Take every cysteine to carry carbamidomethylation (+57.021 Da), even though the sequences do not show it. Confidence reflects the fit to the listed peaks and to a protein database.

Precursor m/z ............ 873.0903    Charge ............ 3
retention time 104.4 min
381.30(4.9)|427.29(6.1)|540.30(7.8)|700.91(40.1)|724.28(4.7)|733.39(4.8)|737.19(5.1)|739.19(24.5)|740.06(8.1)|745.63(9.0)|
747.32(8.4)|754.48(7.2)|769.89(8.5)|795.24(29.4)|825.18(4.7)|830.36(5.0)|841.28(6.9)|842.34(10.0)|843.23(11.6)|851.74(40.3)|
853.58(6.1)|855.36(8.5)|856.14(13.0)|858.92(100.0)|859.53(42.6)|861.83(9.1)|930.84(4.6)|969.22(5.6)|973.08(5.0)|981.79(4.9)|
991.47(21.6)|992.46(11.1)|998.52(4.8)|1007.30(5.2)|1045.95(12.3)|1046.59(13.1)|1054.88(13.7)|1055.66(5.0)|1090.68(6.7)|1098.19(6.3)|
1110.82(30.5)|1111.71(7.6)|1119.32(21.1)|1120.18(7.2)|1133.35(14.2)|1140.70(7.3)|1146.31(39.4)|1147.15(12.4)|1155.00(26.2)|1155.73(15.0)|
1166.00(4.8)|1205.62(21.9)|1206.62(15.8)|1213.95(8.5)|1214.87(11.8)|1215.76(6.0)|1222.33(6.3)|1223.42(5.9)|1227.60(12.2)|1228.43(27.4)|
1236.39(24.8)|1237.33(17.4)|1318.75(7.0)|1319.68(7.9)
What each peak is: 700.91 y17+++, 795.24 b6+, 1155.00 b19++, 1236.39 b9+ or b20++, 739.19 y18+++, 1119.32 b18++, 1054.88 b17++, 1045.95 b17-NH3++ or b17-H2O++, 841.28 y7+, 969.22 y8+, 381.30 y3+
Ranked matches:
- [+43.0058]-LMDDNYRERLLSVQTTEEAYK [80%]

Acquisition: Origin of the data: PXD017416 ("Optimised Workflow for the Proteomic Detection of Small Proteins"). The sample analysed here came from Bacillus subtilis subsp. subtilis str. 168. The sample: strain: 168 trp+; material: cells; extract: Lys-C digest; method: LTQ Orbitrap Elite, CID. Fragmentation was carried out by CID. Low-resolution MS/MS; allow 0.5 m/z on fragment masses.